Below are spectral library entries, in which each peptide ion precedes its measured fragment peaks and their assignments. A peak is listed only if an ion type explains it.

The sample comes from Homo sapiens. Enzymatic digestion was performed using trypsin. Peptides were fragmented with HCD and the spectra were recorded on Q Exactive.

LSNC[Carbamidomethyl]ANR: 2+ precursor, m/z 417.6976
112.087 0.089 (imm(R-NH3))
133.043 0.034 (imm(C(cam)))
158.092 0.196 (y1-NH3)
173.128 0.154 (a2)
175.119 1.000 (y1)
201.123 0.099 (b2)
272.135 0.035 (y2-NH3)
289.161 0.093 (y2)
360.198 0.112 (y3)
520.229 0.182 (y4)
617.243 0.081 (y5-NH3)
634.270 0.407 (y5)
703.292 0.063 (y6-H2O)
704.276 0.103 (y6-NH3)
721.302 0.634 (y6)
Estimated probability: 0.99

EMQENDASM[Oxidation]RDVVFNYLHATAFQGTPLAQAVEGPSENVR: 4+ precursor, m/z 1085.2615
101.071 0.066 (imm(Q))
110.071 0.024 (imm(H))
120.081 0.064 (imm(F))
143.118 0.027 (AV-CO internal)
171.113 0.033 (AV internal)
175.119 0.078 (y1)
183.149 0.190 (PL-CO internal)
200.103 0.103 (AQ internal)
211.144 0.197 (PL internal)
233.095 0.026 (a2)
271.140 0.059 (AQA internal)
274.187 0.025 (y2)
282.181 0.168 (PLA internal)
299.171 0.029 (QAV internal)
351.182 0.037 (y6++)
371.137 0.025 (b3-H2O)
388.230 0.075 (y3)
410.239 0.217 (PLAQ internal)
481.276 0.095 (PLAQA internal)
517.273 0.024 (y4)
580.345 0.035 (PLAQAV internal)
604.304 0.027 (y5)
701.356 0.440 (y6)
733.882 0.096 (y14++)
741.353 0.027 (y7-NH3)
758.377 1.000 (y7)
869.408 0.058 (y8-H2O)
887.420 0.681 (y8)
986.489 0.437 (y9)
1057.526 0.267 (y10)
1098.477 0.047 (b18++)
1118.185 0.049 (b30+++)
1133.993 0.036 (b19++)
1168.564 0.039 (y11-NH3)
1176.012 0.026 (b20-NH3++)
1184.519 0.047 (b20++)
1185.590 0.153 (y11)
1211.032 0.047 (b21-H2O++)
1220.038 0.068 (b21++)
1256.622 0.099 (y12)
1293.572 0.083 (b22++)
1357.603 0.066 (b23++)
1386.115 0.036 (b24++)
1386.614 0.069 (b24++ iso1)
1427.630 0.154 (b25-H2O++)
1436.636 0.179 (b25++)
1466.759 0.073 (y14)
1541.707 0.026 (b27++)
1577.227 0.028 (b28++)
Estimated probability: 0.85
Could also be: EM[Oxidation]QENDASMRDVVFNYLHATAFQGTPLAQAVEGPSENVR	0.10

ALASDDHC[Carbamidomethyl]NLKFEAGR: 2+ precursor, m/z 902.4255
110.071 0.112 (imm(H))
157.133 0.290 (a2)
175.119 0.139 (y1)
185.128 0.396 (b2)
232.140 0.165 (y2)
253.093 0.040 (DH internal)
256.165 0.147 (b3)
303.177 0.427 (y3)
389.129 0.100 (ASDD internal)
432.220 0.340 (y4)
547.773 0.083 (y9++)
573.250 0.102 (b6)
579.287 0.643 (y5)
607.789 0.060 (y10-NH3++)
616.302 1.000 (y10++)
664.810 0.066 (y11-H2O++)
665.305 0.077 (y11-NH3++)
673.815 0.505 (y11++)
682.313 0.211 (a7)
692.299 0.042 (b7-H2O)
707.382 0.450 (y6)
710.308 0.278 (b7)
722.325 0.044 (y12-H2O++)
731.328 0.181 (y12++)
765.837 0.105 (y13-H2O++)
774.844 0.530 (y13++)
801.357 0.145 (y14-H2O++)
801.854 0.168 (y14-NH3++)
810.363 0.881 (y14++)
820.465 0.212 (y7)
842.348 0.073 (a8)
866.904 0.181 (y15++)
870.338 0.162 (b8)
893.419 0.699 (prec-H2O++)
893.916 0.914 (prec-NH3++)
917.482 0.076 (y8-NH3)
934.508 0.475 (y8)
984.382 0.172 (b9)
1069.469 0.084 (a10)
1077.514 0.103 (y9-NH3)
1094.538 0.850 (y9)
1097.465 0.284 (b10)
1225.560 0.188 (b11)
1231.597 0.479 (y10)
1346.623 0.176 (y11)
1354.622 0.096 (b12-H2O)
1372.626 0.045 (b12)
1461.652 0.168 (y12)
1501.670 0.145 (b13)
1548.683 0.204 (y13)
1572.699 0.045 (b14)
1619.720 0.152 (y14)
1629.722 0.052 (b15)
Estimated probability: 0.99

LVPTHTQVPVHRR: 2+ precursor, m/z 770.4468
110.071 0.061 (imm(H))
157.108 0.023 (y1-H2O)
175.119 0.327 (y1)
185.165 0.117 (a2)
199.107 0.020 (PT internal)
213.159 0.043 (b2)
490.286 0.022 (PVHR internal)
548.312 0.018 (b5)
556.808 0.048 (y9-NH3++)
565.270 0.040 (PTHTQ internal)
565.320 0.059 (y9++)
647.370 0.114 (y5-NH3)
655.363 0.116 (y11-H2O++)
655.856 0.456 (y11-NH3++)
664.368 1.000 (y11++)
713.902 0.049 (y12++)
746.441 0.040 (y6-NH3)
761.441 0.186 (prec-H2O++)
761.936 0.349 (prec-NH3++)
763.466 0.017 (y6)
777.426 0.020 (b7)
874.500 0.041 (y7-NH3)
876.491 0.059 (b8)
891.522 0.037 (y7)
975.547 0.055 (y8-NH3)
992.572 0.050 (y8)
1112.611 0.018 (y9-NH3)
1310.711 0.046 (y11-NH3)
1327.732 0.063 (y11)
1365.770 0.122 (b12)
Estimated probability: 0.99